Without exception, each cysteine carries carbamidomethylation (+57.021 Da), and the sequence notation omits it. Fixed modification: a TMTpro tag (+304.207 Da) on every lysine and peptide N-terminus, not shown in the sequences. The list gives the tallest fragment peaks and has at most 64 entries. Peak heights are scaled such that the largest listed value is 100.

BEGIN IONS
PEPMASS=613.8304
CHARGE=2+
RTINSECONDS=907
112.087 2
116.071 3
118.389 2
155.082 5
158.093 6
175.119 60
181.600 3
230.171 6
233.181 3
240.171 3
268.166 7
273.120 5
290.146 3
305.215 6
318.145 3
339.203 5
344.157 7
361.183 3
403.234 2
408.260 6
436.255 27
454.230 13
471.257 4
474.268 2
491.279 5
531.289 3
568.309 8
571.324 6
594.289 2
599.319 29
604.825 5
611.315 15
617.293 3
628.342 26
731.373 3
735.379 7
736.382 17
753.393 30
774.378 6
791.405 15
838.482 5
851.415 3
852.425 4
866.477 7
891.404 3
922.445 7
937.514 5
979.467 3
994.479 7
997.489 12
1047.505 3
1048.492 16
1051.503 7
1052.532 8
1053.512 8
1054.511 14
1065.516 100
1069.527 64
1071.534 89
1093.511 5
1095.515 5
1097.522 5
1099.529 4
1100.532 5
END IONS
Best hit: MYPGIADR (confidence 0.50) / MYPGLADR (confidence 0.50)
These differ only by I and L, which have the same mass.
Assignments (first sequence): 175.119 [y1], 290.146 [y2], 361.183 [y3], 474.268 [y4], 531.289 [y5], 628.342 [y6], 791.405 [y7], 436.255 [b1], 599.319 [b2], 753.393 [b4], 866.477 [b5], 937.514 [b6], 1052.532 [b7], 158.093 [y1-NH3], 273.120 [y2-NH3], 344.157 [y3-NH3], 611.315 [y6-NH3], 774.378 [y7-NH3], 735.379 [b4-H2O], 408.260 [a1], 571.324 [a2], 838.482 [a5], 604.825 [precursor-H2O^2], 268.166 [internal-PGI], 318.145 [internal-YPG], 339.203 [internal-PGIA], 454.230 [internal-PGIAD], 112.087 [imm. R-NH3], 305.215 [whole tag]

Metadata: The sample derives from Mus musculus. Experimental condition: multiplex: pooled TMTpro-16plex channels of mixed experimental conditions. The proteins had been digested by trypsin. Spectra from Orbitrap Eclipse, fragmentation method HCD.